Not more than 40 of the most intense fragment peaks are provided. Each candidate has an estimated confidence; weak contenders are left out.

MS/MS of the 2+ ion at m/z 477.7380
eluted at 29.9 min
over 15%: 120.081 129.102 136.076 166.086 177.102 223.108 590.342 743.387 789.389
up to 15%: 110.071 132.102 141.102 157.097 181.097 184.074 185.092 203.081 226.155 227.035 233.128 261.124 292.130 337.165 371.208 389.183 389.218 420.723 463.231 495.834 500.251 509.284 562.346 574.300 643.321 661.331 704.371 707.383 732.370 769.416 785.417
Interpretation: KPYQGSAGF, very strong
Modifications: none
Monoisotopic mass: 953.4607 Da
Precursor error: +0.8 ppm
Matched intensity: 65%
Cleavages seen: 6 of 8
Protein: MHC class II regulatory factor RFX1 (RFX1, P22670)
Position in protein: 834-842
Protein's organism: Homo sapiens
Observed mass: 953.461 Da
Ion assignments: 120.081 -> Imm-F; 166.086 -> y1; 223.108 -> y2; 136.076 -> Imm-Y; 789.389 -> b8; 661.331 -> b6; 643.321 -> b6-H2O; 732.370 -> b7; 389.183 -> internal PYQ; 233.128 -> internal PY-CO; 261.124 -> internal PY; 292.130 -> internal YQ; 226.155 -> b2; 704.371 -> a7; 574.300 -> b5; 371.208 -> b3-H2O; 500.251 -> b4-NH3; 389.218 -> b3

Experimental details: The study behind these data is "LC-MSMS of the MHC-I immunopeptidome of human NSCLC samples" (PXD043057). Sample species: Homo sapiens. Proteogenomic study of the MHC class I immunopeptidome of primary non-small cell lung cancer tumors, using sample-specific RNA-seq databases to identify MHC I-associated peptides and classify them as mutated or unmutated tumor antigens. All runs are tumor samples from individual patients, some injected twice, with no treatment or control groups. Conditions of this sample: material: lung tumor tissue; clinical group: non-small cell lung carcinoma; extract: MHC class I immunoprecipitation (W6/32), eluted peptides. No protease was added before measurement. Mass spectrometer: orbitrap.